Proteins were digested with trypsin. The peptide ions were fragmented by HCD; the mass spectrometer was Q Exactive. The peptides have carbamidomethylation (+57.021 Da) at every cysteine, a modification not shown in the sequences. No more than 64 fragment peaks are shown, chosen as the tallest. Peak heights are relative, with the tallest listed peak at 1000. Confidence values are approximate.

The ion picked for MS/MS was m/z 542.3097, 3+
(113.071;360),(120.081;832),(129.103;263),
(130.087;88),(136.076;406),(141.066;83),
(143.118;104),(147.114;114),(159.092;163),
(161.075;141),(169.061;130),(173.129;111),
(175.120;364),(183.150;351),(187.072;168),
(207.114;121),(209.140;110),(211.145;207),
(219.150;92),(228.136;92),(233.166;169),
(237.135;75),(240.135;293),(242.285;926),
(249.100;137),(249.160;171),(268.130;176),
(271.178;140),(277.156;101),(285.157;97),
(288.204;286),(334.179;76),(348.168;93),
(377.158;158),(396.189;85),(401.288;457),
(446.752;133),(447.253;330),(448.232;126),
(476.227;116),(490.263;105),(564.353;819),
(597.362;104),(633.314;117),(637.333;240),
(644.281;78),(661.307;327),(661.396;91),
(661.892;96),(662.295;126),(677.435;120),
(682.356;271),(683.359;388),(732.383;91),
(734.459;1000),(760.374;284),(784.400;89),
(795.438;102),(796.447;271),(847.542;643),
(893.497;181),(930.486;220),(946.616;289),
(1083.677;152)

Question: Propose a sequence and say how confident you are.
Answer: EGVQQHVLGLYIIR (prob. 0.99)

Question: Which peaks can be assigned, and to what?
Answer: Y immonium (136.076), b(2)-H2O (169.061), y(1) (175.120), b(2) (187.072), HV-CO internal (209.140), VQ internal (228.136), HV internal (237.135), LY-CO internal (249.160), b(3)-H2O (268.130), y(2)-NH3 (271.178), LY internal (277.156), GVQ internal (285.157), y(2) (288.204), GLY internal (334.179), b(4)-H2O (396.189), y(3) (401.288), y(4) (564.353), b(6)-H2O (661.307), y(11)-NH3^2+ (661.892), b(6)-NH3 (662.295), y(5) (677.435), y(6) (734.459), b(7)-H2O (760.374), y(7) (847.542), b(9)-H2O (930.486), y(8) (946.616), y(9) (1083.677)

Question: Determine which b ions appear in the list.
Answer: b2.

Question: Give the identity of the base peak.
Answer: m/z 734.459 represents y(6), namely the last 6 residues (GLYIIR), charge 1+.

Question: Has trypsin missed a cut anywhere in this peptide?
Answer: None were missed.

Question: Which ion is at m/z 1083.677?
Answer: The peak at m/z 1083.677 belongs to y(9), i.e. the last 9 residues (HVLGLYIIR), charge 1+.